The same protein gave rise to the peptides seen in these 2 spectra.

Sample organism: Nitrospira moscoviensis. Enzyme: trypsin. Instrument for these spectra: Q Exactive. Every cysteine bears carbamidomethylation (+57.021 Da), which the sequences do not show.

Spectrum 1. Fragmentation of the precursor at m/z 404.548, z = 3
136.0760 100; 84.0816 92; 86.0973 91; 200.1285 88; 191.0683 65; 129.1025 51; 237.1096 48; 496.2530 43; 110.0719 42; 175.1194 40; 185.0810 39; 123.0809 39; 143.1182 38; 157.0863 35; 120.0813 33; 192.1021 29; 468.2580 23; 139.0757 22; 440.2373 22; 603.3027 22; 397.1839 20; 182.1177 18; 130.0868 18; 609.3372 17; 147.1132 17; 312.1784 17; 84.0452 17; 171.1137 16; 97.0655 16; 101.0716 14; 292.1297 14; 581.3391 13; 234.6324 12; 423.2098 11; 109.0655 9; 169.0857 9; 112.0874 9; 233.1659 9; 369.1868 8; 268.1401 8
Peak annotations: 84.0452 a1, 86.0973 imm L/I, 101.0716 imm Q, 110.0719 imm H, 112.0874 imm R-NH3, 136.0760 imm Y, 175.1194 y1, 268.1401 b2, 312.1784 y2, 369.1868 a3, 397.1839 b3, 423.2098 y3-NH3, 440.2373 y3, 468.2580 a4, 496.2530 b4, 581.3391 a5, 603.3027 y4, 609.3372 b5
Top hit: (-17.03)-QREVIYQHR
Confidence: 99%
Not ruled out: none

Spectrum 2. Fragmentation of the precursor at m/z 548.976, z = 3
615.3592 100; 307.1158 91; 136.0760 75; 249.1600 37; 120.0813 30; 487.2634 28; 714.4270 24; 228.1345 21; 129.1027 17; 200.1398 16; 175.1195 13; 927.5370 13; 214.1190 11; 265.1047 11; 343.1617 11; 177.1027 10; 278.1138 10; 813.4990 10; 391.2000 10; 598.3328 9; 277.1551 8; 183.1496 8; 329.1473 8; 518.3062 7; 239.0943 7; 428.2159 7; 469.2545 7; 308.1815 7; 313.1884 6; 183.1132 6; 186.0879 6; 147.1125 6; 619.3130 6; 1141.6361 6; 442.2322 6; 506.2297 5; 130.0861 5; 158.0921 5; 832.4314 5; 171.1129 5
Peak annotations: 129.1027 y1-H2O, 130.0861 y1-NH3, 136.0760 imm Y, 147.1125 y1, 200.1398 internal NL-CO, 214.1190 internal VN, 228.1345 internal NL, 249.1600 a2, 277.1551 b2, 278.1138 internal YN, 308.1815 y5 2+, 313.1884 internal VNV, 329.1473 internal DVN, 343.1617 internal NLD, 391.2000 b3, 428.2159 internal DVNV, 442.2322 internal NLDV, 469.2545 internal PTNR, 487.2634 b4-NH3, 506.2297 internal YNLD, 518.3062 y4, 598.3328 y5-NH3, 615.3592 y5, 619.3130 b5, 714.4270 y6, 813.4990 y7, 832.4314 b7, 927.5370 y8, 1141.6361 y10
Top hit: IYNLDVNVVPTNRK
Confidence: 99%
Not ruled out: none

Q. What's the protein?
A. Protein translocase subunit SecA (secA, A0A0K2G7Q5).

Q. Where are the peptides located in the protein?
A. IYNLDVNVVPTNRK (405-418), QREVIYQHR (664-672).

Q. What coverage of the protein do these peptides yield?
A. 23 of the 907 residues, or 3%.